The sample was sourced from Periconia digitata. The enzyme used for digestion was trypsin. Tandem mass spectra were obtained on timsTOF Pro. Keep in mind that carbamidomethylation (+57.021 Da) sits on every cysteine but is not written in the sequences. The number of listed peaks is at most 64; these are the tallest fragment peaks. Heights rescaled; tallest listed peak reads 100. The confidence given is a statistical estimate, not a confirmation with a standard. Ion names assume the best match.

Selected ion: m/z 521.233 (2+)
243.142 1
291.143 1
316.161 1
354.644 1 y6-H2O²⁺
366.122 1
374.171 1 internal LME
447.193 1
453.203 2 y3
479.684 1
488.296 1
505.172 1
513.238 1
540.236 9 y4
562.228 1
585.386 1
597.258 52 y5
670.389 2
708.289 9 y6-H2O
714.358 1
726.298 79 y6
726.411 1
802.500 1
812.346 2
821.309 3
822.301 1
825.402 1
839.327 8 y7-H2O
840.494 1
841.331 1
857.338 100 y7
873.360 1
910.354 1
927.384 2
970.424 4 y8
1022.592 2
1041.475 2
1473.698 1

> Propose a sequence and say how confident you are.
ALMEGSYDR, confident, 99%

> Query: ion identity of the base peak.
The peak at m/z 857.338 comes from y7, that is, the last 7 residues (MEGSYDR), charge 1+.

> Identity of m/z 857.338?
At m/z 857.338: y7, corresponding to the last 7 residues (MEGSYDR), charge 1+.

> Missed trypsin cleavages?
Missed sites: 0.

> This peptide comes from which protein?
PCI domain-containing protein (PDIGIT_LOCUS8033, A0A9W4UEI1), residues 244 to 252.